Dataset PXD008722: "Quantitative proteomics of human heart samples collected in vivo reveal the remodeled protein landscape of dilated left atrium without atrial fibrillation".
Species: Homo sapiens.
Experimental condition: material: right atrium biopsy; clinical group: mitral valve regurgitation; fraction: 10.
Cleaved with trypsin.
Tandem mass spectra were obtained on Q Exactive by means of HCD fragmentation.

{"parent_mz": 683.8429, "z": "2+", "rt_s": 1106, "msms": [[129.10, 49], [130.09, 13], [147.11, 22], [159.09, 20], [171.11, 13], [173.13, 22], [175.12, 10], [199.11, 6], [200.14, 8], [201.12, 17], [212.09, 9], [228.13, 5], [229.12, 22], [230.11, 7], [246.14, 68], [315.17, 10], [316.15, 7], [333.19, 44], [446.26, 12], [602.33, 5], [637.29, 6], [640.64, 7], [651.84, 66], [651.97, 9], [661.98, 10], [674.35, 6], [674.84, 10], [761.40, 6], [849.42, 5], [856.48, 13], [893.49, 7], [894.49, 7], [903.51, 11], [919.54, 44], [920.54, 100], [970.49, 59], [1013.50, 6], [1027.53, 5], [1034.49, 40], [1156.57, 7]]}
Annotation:
ion	m/z
y1	147.11
y2	333.19
b7	761.40
b10	1034.49
y1-H2O	129.10
y1-NH3	130.09
b10-CH4SO	970.49
b11-CH4SO	1156.57
p-CH4SO++	651.84
p-H2O++	674.84
int(GVTG)	315.17
imm(W)	159.09
Possible peptides:
#1 IRM[Oxidation]TSGVTGDWK | very likely, 90%
Elemental formula: C58H95N17O19S | Monoisotopic mass: 1365.6711 Da | Mass error: +0.1 ppm | Intensity explained: 43% | Backbone bonds with an ion: 3 of 11 | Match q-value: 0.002 | Species: Homo sapiens | Order not shown by the fragments: I1-V7, T8-D10